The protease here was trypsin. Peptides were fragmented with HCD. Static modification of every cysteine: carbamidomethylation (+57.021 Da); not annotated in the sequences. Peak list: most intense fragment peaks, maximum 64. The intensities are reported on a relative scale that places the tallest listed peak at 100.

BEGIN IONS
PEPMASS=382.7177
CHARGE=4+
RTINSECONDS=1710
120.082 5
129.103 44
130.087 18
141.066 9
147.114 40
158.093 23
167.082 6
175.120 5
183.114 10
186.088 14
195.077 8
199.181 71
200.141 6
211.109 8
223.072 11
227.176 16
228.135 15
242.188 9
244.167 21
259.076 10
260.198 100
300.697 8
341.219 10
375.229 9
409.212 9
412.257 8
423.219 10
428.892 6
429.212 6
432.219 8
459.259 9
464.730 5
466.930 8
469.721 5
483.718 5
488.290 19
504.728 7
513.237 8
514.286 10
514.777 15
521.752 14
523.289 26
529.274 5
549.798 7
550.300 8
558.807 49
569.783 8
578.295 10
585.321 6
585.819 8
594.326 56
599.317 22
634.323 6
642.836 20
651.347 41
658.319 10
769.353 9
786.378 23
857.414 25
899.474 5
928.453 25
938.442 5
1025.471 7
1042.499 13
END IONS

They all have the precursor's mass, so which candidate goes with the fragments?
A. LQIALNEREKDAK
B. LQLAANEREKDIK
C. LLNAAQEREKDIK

Choice C (LLNAAQEREKDIK). The matched b and y ions number 1 for A, 4 for B and 11 for C.

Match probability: 99%
Peak assignments:
m/z 129.103: y1-H2O
m/z 130.087: y1-NH3
m/z 147.114: y1
m/z 158.093: int(NA-CO)
m/z 186.088: int(NA)
m/z 199.181: a2
m/z 200.141: int(LN-CO)
m/z 227.176: b2
m/z 228.135: int(LN)
m/z 242.188: y2-H2O
m/z 260.198: y2
m/z 341.219: b3
m/z 375.229: y3
m/z 412.257: b4
m/z 459.259: y7++
m/z 514.286: y8-H2O++
m/z 514.777: y8-NH3++
m/z 523.289: y8++
m/z 529.274: int(REKD)
m/z 549.798: y9-H2O++
m/z 550.300: y9-H2O++ iso1
m/z 558.807: y9++
m/z 585.321: y10-H2O++
m/z 585.819: y10-H2O++ iso1
m/z 594.326: y10++
m/z 642.836: y11-NH3++
m/z 651.347: y11++